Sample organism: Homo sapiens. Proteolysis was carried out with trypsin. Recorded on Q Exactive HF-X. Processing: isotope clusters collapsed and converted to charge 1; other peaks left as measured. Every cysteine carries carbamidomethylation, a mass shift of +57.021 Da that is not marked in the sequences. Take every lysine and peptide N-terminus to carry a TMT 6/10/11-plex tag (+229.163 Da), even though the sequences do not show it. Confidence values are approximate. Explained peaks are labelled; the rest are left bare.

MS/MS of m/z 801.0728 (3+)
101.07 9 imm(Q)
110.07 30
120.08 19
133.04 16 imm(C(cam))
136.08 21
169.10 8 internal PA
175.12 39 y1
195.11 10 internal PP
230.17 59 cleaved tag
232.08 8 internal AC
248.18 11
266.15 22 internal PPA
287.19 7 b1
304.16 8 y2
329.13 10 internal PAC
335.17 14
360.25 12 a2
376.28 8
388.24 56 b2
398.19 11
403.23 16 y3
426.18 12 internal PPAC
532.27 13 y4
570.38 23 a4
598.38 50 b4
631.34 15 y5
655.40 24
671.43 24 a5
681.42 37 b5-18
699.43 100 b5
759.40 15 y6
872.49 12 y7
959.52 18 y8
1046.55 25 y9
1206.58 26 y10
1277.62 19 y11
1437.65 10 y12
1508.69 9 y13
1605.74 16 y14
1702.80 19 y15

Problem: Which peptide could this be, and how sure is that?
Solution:
#1 GTPLTPPACACSSLQVEVER: confident

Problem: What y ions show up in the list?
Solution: y1, y2, y3, y4, y5, y6, y7, y8, y9, y10, y11, y12, y13, y14 and y15.

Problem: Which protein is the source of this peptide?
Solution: Serine/threonine-protein kinase Nek9 (NEK9, Q8TD19), residues 882 to 901.

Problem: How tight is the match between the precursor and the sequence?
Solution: The deviation from the calculated m/z of 801.0733 is -0.6 ppm.

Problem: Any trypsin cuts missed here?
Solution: Count: 0.